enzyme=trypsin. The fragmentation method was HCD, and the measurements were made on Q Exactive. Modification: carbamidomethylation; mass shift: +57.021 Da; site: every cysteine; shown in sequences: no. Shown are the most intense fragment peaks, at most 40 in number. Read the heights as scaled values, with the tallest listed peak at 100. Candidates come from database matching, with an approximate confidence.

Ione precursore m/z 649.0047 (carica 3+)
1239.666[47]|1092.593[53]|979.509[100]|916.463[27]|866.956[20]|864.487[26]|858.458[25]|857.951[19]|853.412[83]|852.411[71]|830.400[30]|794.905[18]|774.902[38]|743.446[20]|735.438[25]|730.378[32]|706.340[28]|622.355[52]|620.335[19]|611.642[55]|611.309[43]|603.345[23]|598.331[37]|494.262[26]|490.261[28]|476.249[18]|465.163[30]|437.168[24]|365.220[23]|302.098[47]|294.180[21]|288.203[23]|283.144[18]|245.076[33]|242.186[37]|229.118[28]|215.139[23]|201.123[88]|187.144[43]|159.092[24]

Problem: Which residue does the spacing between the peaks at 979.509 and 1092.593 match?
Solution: They sit 113.084 apart, and that matches leucine or isoleucine (L/I) (residue mass 113.084).

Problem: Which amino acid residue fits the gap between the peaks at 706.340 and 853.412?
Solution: The gap is 147.072, which matches phenylalanine (F), residue mass 147.068.

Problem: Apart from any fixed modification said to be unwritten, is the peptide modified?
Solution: Negative.

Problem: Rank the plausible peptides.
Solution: LKDEGYFIDEIKEAFK, 0.99

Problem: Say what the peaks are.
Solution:
y2 294.180
y3 365.220
y4 494.262
y5 622.355
y6 735.438
y7 864.487
y8 979.509
y8^2+ 490.261
y9 1092.593
y10 1239.666
y10^2+ 620.335
y12^2+ 730.378
y13^2+ 794.905
y14^2+ 852.411
y15^2+ 916.463
y15^3+ 611.309
b2 242.186
b6 706.340
b7 853.412
y4-18 476.249
int(ID-28) 201.123
int(ID) 229.118
int(DE) 245.076
int(DEG) 302.098
int(DEGY) 465.163
y15^3+ M+1 611.642